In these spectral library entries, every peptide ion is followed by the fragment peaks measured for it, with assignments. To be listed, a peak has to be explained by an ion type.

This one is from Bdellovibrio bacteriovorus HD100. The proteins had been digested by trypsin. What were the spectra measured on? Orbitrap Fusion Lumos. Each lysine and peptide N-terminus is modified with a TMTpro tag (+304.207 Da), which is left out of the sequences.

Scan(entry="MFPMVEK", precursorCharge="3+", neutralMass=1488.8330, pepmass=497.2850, msms={281.679: (4, "y2-H2O 2+"), 305.213: (9, "cleaved tag"), 408.260: (8, "a1"), 436.255: (37, "b1"), 451.319: (57, "y1"), 555.327: (12, "a2"), 580.362: (44, "y2"), 583.323: (100, "b2"), 679.431: (18, "y3"), 680.376: (5, "b3"), 783.422: (10, "a4"), 811.414: (26, "b4")})
Confidence: 0.99

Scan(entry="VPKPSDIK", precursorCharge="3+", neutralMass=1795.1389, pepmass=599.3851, msms={305.214: (22, "cleaved tag"), 376.288: (40, "a1"), 404.283: (88, "b1"), 451.320: (22, "y1"), 467.322: (18, "b3 2+"), 502.366: (5, "internal-PK-CO"), 530.362: (18, "internal-PK"), 564.404: (29, "y2"), 593.385: (2, "precursor-H2O 3+"), 616.877: (23, "b6 2+"), 648.414: (4, "y6 2+"), 673.421: (5, "b7 2+"), 679.430: (5, "y3"), 696.938: (100, "y7 2+"), 766.461: (7, "y4"), 829.473: (15, "internal-PKPSD"), 863.515: (63, "y5"), 933.638: (4, "b3"), 942.559: (4, "internal-PKPSDI"), 1392.874: (6, "y7")})
Confidence: 0.99

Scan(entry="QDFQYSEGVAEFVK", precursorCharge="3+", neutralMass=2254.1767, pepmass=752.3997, msms={120.080: (32, "imm. F"), 136.075: (22, "imm. Y"), 201.086: (9, "internal-AE"), 217.081: (7, "internal-SE"), 274.103: (20, "internal-SEG"), 433.272: (10, "b1"), 437.165: (11, "internal-YSEG"), 451.320: (100, "y1"), 548.299: (47, "b2"), 550.388: (75, "y2"), 695.368: (34, "b3"), 697.456: (50, "y3"), 823.425: (100, "b4"), 826.497: (24, "y4"), 897.537: (30, "y5"), 958.492: (6, "a5"), 986.488: (46, "b5"), 1053.615: (4, "y7"), 1055.510: (6, "b6-H2O"), 1073.517: (11, "b6"), 1202.560: (11, "b7"), 1259.583: (33, "b8"), 1358.660: (6, "b9")})
Confidence: 0.99

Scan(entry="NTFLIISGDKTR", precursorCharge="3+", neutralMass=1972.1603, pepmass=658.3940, msms={305.215: (49, "cleaved tag"), 354.738: (31, "y3 2+"), 419.258: (56, "b1"), 520.304: (37, "b2"), 652.718: (29, "precursor-NH3 3+"), 667.373: (50, "b3"), 708.468: (31, "y3"), 780.457: (100, "b4"), 880.520: (28, "y5"), 893.545: (56, "b5"), 950.522: (42, "y6-NH3"), 967.542: (80, "y6"), 1080.631: (88, "y7"), 1193.716: (72, "y8"), 1306.799: (40, "y9")})
Confidence: 0.99

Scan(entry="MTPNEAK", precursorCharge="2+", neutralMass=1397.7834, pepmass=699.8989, msms={212.103: (5, "internal-PN"), 305.214: (23, "cleaved tag"), 408.262: (19, "a1"), 412.181: (5, "internal-PNEA"), 436.256: (67, "b1"), 451.320: (51, "y1"), 509.308: (8, "a2"), 519.289: (5, "b2-H2O"), 522.357: (33, "y2"), 537.303: (70, "b2"), 651.399: (15, "y3"), 690.894: (13, "precursor-H2O 2+"), 748.400: (10, "b4"), 765.440: (8, "y4"), 849.445: (4, "a5"), 862.495: (100, "y5"), 877.438: (29, "b5"), 948.482: (22, "b6"), 963.543: (45, "y6")})
Confidence: 0.99